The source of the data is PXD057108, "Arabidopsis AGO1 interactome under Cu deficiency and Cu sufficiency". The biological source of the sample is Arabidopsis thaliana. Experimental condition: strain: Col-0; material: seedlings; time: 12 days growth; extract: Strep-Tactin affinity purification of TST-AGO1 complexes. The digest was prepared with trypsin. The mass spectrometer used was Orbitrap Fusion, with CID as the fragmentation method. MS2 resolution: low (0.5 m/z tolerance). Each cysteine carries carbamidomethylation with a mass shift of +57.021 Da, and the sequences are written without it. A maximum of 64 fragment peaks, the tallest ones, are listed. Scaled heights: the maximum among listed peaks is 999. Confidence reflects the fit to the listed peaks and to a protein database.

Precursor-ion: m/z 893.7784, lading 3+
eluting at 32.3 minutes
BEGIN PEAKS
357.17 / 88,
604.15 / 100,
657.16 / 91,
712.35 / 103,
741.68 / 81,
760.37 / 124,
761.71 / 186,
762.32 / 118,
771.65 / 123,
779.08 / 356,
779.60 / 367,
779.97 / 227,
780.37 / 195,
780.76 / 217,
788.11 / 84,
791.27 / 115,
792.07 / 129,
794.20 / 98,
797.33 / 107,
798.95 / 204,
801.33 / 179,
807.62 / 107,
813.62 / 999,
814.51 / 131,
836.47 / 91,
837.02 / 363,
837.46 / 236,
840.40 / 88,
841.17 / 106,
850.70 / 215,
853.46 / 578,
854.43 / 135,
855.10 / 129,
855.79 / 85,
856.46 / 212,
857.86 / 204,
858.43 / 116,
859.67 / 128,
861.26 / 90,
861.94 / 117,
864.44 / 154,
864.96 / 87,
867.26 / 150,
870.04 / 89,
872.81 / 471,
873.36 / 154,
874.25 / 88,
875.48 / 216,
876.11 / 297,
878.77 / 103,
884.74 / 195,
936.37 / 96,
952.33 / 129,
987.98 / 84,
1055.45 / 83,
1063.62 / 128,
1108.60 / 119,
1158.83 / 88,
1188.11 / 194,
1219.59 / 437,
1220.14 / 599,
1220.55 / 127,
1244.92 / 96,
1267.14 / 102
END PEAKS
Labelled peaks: {"657.16": "y5+", "853.46": "y7+ +PV", "952.33": "y8+ +V", "1063.62": "y18++", "1219.59": "y21++ +PSK", "813.62": "y21+++", "864.44": "b15++", "1055.45": "b19++", "854.43": "y7+ isotope"}
What it could be:
1. LQPSKDM[Oxidation]SQVNQQVQVPVSHEER [probable]
Modifications: oxidation on M7 | Monoisotopic mass: 2678.3082 Da | Explained intensity: 23% | Bonds covered: 6 of 22 | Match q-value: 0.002 | Neutral mass: 2678.313 Da | Stretches of unproven order: L1-Q2, P3-K5, D6-Q15, P17-V18, H20-R23